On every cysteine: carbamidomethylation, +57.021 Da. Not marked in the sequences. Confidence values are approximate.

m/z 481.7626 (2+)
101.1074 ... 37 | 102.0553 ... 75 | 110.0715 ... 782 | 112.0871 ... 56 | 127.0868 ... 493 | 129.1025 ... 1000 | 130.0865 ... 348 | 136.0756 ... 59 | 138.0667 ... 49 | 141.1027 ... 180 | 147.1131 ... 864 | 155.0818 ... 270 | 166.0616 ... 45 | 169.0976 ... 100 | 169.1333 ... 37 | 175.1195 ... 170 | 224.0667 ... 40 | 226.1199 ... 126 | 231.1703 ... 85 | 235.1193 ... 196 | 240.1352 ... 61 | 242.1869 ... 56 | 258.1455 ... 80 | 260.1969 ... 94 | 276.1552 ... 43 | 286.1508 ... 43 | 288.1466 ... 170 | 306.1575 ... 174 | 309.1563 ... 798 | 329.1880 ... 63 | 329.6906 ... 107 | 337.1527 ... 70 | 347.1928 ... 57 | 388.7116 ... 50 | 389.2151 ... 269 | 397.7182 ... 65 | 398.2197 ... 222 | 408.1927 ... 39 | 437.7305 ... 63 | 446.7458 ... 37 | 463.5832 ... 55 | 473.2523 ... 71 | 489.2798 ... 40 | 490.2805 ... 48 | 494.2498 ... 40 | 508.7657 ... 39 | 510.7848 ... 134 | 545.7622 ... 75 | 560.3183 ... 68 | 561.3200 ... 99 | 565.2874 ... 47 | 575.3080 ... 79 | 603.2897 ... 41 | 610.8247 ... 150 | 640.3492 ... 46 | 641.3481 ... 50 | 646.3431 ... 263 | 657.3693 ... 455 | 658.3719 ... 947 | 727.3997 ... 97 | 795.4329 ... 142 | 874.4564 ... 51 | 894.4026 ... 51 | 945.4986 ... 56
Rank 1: APHPALSNR
Chance of being right: 0.98
Mods: none
Explained intensity: 24%
Cleavages seen: 5 of 8
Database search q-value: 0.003
Source protein: N-acetylneuraminate lyase (A0A8R2R6R7)
Location: 282-290
Protein's organism: Bombyx mori
Measured neutral mass: 961.511 Da
Peak identities:
- 110.0715: Imm-H
- 657.3693: y(6)
- 141.1027: a(2)
- 306.1575: b(3)
- 175.1195: y(1)
- 288.1466: b(3)-H2O
- 169.0976: b(2)
- 473.2523: parent-NH3++
- 560.3183: y(5)
- 397.7182: y(7)++
- 437.7305: y(8)-NH3++
- 329.1880: y(6)++
- 112.0871: Imm-R-NH3
- 874.4564: y(8)-NH3
- 388.7116: y(7)-H2O++
- 640.3492: y(6)-NH3
- 489.2798: y(4)

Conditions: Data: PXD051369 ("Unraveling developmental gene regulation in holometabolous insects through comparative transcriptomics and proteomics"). Biological source: Bombyx mori. Conditions of this sample: material: whole animal; time: pupa, day 3 post-pupation; stage: pupa. Proteolytic enzyme: trypsin. Data were collected with HCD fragmentation on Orbitrap Exploris 480.